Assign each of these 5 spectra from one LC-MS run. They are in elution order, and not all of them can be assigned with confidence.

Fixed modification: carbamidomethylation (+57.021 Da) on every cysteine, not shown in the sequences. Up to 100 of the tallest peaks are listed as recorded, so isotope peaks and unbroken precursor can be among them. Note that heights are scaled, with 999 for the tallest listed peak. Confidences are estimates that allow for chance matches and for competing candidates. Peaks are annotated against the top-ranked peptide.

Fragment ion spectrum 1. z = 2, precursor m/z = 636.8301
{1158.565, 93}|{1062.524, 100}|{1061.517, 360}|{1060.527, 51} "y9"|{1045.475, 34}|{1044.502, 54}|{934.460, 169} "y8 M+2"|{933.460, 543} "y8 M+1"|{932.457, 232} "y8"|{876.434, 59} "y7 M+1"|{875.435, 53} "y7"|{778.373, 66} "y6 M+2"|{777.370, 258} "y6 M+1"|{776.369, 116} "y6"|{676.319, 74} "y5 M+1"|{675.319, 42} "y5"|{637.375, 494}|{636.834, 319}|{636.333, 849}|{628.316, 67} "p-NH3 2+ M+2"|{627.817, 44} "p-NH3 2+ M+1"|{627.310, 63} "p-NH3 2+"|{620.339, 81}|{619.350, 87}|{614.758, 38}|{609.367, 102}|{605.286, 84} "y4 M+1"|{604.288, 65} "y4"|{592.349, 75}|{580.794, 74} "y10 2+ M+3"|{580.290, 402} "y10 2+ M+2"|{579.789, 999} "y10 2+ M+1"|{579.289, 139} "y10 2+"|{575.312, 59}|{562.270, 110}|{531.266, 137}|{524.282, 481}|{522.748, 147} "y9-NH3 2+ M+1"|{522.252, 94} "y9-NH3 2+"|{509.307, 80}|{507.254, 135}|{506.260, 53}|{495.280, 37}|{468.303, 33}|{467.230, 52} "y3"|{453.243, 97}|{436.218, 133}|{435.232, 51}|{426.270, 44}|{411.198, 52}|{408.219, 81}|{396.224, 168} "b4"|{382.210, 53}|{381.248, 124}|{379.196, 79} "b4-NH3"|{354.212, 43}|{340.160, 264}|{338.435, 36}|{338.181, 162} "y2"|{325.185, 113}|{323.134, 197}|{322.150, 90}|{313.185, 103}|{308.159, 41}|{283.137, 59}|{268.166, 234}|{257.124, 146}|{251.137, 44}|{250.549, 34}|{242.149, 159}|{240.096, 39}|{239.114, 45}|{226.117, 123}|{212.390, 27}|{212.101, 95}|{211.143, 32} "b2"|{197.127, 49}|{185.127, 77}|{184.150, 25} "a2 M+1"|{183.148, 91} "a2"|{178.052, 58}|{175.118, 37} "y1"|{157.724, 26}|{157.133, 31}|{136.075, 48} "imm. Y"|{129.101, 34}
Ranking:
#1 LPQGVTAHEYR as its M+2 isotope (confidence 99%)
Molecular formula: C56H87N17O17
Share of listed intensity explained: 41%
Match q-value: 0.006
Stretches of unproven order: none

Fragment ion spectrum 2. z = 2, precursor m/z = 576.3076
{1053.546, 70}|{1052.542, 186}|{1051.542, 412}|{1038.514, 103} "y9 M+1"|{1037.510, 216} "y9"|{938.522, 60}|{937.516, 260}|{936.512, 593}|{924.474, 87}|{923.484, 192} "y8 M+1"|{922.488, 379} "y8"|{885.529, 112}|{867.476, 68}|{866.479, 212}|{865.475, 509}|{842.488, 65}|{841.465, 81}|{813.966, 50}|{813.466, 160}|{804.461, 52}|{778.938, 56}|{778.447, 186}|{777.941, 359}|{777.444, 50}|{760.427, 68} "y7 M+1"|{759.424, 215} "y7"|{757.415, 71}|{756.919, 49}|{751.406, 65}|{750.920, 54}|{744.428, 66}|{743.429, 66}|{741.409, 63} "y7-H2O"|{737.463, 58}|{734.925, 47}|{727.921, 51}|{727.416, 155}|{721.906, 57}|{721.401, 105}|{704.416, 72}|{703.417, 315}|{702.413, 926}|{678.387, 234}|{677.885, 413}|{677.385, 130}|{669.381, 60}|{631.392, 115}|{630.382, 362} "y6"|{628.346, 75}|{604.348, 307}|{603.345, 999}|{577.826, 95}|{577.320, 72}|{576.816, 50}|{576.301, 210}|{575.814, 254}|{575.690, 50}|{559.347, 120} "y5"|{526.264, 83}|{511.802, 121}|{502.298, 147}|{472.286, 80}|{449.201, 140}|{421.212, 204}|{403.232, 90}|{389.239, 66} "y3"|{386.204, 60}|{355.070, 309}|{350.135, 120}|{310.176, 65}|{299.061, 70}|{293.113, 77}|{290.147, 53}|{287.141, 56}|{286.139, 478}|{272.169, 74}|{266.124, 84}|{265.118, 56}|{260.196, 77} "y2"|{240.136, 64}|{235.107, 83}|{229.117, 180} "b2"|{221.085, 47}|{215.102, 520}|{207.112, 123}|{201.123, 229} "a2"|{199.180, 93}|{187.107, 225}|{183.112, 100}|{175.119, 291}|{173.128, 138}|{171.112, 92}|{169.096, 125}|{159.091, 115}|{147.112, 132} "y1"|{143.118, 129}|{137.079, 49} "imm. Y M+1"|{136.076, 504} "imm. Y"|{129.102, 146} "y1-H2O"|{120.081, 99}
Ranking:
#1 LDYEAGIELK as its M+1 isotope (confidence 90%)
Molecular formula: C52H83N11O18
Share of listed intensity explained: 19%
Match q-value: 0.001
Stretches of unproven order: G6-I7

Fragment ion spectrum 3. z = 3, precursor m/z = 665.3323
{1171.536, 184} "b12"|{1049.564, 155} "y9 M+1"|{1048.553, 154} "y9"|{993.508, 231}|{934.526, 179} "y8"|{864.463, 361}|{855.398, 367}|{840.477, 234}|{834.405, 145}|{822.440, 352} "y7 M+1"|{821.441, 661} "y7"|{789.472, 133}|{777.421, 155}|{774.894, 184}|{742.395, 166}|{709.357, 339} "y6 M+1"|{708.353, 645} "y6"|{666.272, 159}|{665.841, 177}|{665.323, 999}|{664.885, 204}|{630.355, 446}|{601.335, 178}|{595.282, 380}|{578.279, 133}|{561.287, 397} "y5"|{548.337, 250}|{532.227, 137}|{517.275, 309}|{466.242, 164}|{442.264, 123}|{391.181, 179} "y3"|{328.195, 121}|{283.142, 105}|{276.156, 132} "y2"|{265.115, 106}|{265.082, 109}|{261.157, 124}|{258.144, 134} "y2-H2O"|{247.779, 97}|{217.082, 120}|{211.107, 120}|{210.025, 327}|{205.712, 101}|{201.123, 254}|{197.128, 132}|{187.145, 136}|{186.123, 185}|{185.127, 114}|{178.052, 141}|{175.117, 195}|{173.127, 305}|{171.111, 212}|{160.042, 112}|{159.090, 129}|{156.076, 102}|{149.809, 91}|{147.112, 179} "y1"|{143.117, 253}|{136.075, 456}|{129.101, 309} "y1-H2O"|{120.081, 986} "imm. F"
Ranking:
#1 GASGQAVQNMNILFGLDEK as its M+2 isotope (confidence 85%)
Molecular formula: C85H138N24O29S
Share of listed intensity explained: 34%
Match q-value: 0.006
Stretches of unproven order: G1-M10, G15-L16

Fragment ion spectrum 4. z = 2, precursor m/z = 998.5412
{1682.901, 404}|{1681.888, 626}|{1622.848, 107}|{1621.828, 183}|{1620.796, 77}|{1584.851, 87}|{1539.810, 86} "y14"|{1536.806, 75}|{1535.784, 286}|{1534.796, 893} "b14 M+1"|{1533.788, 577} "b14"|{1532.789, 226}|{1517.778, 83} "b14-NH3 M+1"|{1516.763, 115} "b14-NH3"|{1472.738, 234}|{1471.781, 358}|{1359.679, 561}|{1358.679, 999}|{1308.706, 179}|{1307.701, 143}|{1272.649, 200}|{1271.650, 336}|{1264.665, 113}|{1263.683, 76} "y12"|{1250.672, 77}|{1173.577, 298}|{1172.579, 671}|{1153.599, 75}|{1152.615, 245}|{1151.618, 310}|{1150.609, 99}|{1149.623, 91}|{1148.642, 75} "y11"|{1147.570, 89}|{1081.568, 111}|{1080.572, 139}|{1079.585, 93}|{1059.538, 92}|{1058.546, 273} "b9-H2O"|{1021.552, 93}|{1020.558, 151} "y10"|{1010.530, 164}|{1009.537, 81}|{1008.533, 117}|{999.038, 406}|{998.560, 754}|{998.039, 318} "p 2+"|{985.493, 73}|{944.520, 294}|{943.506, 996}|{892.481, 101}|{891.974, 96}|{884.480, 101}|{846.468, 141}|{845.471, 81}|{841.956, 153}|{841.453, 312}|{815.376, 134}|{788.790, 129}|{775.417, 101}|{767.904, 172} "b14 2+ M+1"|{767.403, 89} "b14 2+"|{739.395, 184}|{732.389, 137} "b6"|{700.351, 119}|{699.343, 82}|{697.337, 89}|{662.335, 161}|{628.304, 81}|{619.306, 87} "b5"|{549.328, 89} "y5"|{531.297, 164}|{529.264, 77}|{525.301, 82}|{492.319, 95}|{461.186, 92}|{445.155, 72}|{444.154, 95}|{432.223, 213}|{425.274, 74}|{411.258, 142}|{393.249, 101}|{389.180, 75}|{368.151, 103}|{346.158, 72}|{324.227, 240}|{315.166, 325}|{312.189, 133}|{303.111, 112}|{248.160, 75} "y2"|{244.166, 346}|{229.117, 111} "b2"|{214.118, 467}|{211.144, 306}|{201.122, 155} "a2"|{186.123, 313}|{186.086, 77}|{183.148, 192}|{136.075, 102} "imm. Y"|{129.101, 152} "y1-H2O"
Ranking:
#1 DILNYIDKTEGAISTITK as its M+1 isotope (confidence 65%)

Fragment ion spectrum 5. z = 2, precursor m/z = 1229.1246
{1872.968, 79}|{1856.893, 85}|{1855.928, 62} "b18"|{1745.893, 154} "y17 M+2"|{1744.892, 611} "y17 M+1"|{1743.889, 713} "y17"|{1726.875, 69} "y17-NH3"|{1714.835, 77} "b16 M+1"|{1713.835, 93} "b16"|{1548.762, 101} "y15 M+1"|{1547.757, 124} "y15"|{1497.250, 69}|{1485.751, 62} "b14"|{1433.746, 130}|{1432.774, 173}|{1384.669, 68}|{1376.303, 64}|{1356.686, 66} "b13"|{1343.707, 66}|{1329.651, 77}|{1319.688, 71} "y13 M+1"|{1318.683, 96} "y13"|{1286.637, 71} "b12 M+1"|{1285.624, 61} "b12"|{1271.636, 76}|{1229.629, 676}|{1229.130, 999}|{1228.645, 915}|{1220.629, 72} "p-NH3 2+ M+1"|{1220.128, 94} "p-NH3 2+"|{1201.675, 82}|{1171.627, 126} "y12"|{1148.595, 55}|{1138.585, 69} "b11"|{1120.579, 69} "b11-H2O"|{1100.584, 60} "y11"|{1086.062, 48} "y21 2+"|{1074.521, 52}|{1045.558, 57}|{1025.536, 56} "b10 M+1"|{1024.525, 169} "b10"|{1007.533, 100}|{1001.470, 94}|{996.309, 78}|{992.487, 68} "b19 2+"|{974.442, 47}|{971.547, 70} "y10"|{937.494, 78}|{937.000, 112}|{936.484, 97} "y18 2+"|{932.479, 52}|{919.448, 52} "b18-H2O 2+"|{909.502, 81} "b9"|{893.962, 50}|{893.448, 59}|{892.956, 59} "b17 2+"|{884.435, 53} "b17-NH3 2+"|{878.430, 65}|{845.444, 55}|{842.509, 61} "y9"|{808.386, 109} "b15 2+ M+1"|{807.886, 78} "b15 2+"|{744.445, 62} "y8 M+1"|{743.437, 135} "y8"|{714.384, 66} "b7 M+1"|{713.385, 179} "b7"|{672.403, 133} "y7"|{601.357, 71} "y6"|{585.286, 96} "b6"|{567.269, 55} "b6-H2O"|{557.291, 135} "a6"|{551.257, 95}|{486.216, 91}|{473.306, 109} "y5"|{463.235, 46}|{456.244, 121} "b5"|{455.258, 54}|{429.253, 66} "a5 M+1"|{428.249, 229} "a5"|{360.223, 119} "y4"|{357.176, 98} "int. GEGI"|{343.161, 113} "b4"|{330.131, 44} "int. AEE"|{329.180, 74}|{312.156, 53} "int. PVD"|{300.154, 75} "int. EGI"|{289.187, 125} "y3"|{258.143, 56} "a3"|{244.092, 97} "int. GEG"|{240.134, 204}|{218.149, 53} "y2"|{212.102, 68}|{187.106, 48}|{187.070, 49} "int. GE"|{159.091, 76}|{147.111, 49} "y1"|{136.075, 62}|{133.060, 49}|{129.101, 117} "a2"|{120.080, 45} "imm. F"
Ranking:
#1 VGEGIEKPVDNFAEEVAAQLAAAK as its M+1 isotope (confidence 90%)
Molecular formula: C108H174N28O37
Share of listed intensity explained: 55%
Stretches of unproven order: V1-E3, P8-V9

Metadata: The proteins had been digested by trypsin. Instrument: LTQ Orbitrap Elite (fragmentation by HCD).